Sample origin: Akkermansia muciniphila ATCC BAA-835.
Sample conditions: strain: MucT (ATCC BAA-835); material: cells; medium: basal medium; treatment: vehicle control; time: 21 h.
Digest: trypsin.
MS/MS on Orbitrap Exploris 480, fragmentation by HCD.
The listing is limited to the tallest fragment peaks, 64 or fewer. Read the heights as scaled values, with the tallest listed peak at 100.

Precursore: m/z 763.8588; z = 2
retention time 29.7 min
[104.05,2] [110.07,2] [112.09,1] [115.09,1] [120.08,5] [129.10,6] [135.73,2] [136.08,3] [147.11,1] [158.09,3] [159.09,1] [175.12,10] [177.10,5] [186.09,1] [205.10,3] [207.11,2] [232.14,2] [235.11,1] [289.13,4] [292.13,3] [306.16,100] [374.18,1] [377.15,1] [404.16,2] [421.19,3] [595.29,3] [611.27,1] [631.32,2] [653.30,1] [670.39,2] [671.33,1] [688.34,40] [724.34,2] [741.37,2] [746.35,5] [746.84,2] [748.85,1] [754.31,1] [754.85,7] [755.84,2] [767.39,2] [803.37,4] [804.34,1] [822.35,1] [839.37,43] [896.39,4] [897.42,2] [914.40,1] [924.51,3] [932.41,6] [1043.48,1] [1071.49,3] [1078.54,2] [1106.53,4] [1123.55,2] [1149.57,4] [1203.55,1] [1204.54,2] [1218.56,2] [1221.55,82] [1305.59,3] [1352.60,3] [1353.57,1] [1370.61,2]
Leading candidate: GFSFREDGPLDMR (99%)
PTMs: none; Chemical formula: C66H99N19O21S; Precursor mass error: +3.1 ppm; Matched intensity: 86%; Species: Akkermansia muciniphila; Neutral mass: 1525.703 Da; Order not shown by the fragments: G1-F2, F4-R5, P9-L10
Explained peaks:
immonium M 104.05
immonium R-NH3 112.09
immonium F 120.08
y1-NH3 158.09
y1 175.12
a2 177.10
b2 205.10
FS-CO internal 207.11
FS internal 235.11
y2-NH3 289.13
b3 292.13
y2 306.16
y3-NH3 404.16
y3 421.19
b5 595.29
b11²⁺ 611.27
y5 631.32
y11-NH3²⁺ 653.30
y6 688.34
b6 724.34
precursor-H2O²⁺ 754.85
y7 803.37
b7-NH3 822.35
b7 839.37
b8 896.39
y8-H2O 914.40
y8 932.41
y9-NH3 1071.49
b10 1106.53
b11-H2O 1203.55
b11-NH3 1204.54
y10-NH3 1218.56
b11 1221.55
y11-NH3 1305.59
b12 1352.60